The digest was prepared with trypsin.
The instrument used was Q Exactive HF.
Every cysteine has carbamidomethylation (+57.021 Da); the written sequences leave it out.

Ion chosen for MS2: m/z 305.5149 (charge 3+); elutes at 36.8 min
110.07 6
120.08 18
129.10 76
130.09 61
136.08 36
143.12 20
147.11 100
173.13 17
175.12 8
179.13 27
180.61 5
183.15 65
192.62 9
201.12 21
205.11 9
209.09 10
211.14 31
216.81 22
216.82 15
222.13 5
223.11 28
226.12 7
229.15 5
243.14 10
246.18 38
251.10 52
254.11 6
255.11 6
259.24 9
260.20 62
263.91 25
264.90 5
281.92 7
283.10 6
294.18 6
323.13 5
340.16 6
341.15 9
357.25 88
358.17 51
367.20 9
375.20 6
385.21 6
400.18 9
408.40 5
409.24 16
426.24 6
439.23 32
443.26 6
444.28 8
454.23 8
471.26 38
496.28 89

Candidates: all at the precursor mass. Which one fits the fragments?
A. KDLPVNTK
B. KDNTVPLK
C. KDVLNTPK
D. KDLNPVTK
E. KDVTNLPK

B, that is, KDNTVPLK. Matches (b and y ions) = 1 for A, 5 for B, 1 for C, 3 for D and 3 for E.

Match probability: 85%
Fragment assignments:
y1 147.11
y3 357.25
y1-H2O 129.10
y2 260.20
y1-NH3 130.09
b3 358.17
y3^2 179.13
b3-NH3 341.15
b2-H2O 226.12
y7-NH3^2 385.21
b3-H2O 340.16